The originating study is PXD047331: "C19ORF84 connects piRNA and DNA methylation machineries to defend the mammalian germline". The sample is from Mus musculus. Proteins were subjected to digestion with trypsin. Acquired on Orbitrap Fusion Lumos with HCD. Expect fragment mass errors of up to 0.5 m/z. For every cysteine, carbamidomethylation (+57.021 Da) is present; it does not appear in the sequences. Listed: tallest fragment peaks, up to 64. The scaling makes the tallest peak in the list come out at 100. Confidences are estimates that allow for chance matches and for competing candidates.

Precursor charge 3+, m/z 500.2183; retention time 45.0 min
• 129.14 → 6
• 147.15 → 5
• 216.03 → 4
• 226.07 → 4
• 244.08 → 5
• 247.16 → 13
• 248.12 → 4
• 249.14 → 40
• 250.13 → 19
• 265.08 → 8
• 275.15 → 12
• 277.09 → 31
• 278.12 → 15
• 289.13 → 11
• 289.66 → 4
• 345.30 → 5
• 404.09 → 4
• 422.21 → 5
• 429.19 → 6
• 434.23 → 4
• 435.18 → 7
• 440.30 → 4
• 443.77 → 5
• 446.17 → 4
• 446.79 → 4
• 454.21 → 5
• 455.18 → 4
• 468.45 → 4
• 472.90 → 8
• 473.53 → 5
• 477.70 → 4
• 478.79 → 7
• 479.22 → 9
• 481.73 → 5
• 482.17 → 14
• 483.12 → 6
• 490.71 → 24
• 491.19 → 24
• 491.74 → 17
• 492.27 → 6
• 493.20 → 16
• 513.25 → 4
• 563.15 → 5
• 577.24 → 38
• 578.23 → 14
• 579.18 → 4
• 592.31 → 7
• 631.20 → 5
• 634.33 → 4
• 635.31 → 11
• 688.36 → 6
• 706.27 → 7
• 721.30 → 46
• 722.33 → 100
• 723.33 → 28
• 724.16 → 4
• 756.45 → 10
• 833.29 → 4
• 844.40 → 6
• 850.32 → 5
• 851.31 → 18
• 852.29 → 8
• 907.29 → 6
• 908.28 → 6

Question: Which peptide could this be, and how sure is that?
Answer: DKEEEM(ox)EVAM(ox)QK
Confidence: near certain
Lower-ranked matches: n/a

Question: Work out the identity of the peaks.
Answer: y6 721.30 | y8-NH3²⁺ or y8-H2O²⁺ 490.71 | y7-NH3 851.31 | y4 493.20 | y4²⁺ 247.16 | y2 275.15 | y7-NH3 M+1 852.29 | y5 592.31 | b7 907.29 | y3 422.21 | b5 631.20 | y1 147.15 | b2 244.08 | b7²⁺ 454.21 | b2-H2O 226.07 | a2 216.03

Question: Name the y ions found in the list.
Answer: y1, y2, y3, y4, y5 and y6.